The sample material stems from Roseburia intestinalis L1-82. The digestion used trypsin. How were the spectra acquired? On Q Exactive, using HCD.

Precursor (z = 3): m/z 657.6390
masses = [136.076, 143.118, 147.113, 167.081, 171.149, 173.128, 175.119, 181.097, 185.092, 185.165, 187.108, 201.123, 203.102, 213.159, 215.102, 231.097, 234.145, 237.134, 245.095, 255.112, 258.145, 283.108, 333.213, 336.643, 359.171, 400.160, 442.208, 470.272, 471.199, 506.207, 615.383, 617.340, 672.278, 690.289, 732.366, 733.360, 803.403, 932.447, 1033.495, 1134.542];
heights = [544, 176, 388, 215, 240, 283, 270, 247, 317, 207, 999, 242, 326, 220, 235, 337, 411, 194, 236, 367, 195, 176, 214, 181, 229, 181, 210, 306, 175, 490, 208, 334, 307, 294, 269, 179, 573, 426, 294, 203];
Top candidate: DVTENMDKYEMGIAVQK
Confidence in the match: 90%
Calculated monoisotopic mass: 1969.9125 Da
Mass error: -8.8 ppm
Bond coverage: 4 of 16
Order not shown by the fragments: D1-V2, T3-M6, D7-M11, G12-Q16
Interpreted peaks:
136.076: imm Y
147.113: y(1)
187.108: a(2)
215.102: b(2)
258.145: y(2)-NH3
615.383: y(6)
672.278: b(6)-H2O
690.289: b(6)